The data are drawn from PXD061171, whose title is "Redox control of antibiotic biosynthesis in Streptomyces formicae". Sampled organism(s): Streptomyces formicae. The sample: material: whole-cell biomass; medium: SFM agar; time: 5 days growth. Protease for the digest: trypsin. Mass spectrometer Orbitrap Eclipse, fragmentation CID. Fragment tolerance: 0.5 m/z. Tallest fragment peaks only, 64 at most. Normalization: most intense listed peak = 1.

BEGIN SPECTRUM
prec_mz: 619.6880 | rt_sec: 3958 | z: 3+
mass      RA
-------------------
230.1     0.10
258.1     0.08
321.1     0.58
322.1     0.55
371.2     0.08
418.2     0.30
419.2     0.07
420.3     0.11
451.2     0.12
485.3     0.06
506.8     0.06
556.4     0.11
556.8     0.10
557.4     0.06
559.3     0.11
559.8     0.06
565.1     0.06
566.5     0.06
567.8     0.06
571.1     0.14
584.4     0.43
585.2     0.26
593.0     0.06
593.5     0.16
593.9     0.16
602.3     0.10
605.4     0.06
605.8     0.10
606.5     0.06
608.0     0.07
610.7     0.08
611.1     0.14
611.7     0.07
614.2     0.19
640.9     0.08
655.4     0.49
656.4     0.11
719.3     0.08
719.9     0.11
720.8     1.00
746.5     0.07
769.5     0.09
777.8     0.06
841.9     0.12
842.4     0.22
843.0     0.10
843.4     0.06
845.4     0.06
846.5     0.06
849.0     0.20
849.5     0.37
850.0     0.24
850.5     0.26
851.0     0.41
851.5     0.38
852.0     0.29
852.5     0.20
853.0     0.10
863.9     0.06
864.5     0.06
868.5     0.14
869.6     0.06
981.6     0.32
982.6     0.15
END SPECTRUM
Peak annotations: 418.2 [y3], 746.5 [y6], 845.4 [y7], 593.0 [y10++], 719.9 [y12++], 420.3 [b1], 506.8 [b6++], 556.4 [b7++], 605.8 [b8++], 720.8 [b10++], 842.4 [b12++], 559.3 [b2-NH3], 655.4 [b3-H2O], 419.2 [y3 13C], 656.4 [b3-H2O 13C]
Shortlist:
1. (+304.21)-DRPLIIVVNDNER (prob. 99%)
Precursor mass error: -1.0 ppm; Share of listed intensity explained: 28%; Cleavages seen: 7 of 12; Taxon: Streptomyces formicae; Observed mass: 1856.042 Da; Order taken from the database: R2-P3, N9-D10, N11-E12